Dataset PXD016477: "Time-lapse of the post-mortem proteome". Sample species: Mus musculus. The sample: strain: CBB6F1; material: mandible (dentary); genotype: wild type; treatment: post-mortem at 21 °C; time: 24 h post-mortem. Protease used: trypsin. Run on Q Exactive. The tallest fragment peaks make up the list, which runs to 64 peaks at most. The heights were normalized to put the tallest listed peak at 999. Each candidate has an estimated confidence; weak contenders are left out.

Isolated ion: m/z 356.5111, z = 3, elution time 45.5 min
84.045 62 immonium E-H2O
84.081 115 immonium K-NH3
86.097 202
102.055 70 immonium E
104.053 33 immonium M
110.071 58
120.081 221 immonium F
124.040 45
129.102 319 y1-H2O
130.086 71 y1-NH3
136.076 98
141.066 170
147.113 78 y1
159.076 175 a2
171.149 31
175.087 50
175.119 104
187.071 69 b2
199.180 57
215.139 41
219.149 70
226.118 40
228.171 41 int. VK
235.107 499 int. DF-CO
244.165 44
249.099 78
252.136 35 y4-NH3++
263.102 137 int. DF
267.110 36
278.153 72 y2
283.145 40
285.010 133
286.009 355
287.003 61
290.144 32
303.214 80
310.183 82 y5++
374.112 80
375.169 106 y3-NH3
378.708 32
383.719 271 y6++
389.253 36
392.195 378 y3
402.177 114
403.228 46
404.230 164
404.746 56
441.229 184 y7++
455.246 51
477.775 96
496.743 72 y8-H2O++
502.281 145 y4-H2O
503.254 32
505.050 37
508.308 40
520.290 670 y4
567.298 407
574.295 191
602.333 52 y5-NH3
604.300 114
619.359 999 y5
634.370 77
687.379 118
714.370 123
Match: GEDFVKNMK
How sure: high
PTMs: none | Theoretical neutral mass: 1066.5117 Da | Mass error: -0.2 ppm | Explained intensity: 58% | Bond coverage: 7 of 8 | Source protein: Malate dehydrogenase, mitochondrial (Mdh2, P08249) | Position in protein: 330-338 | Precursor neutral mass: 1066.511 Da | Order not fixed by the main ion series: G1-E2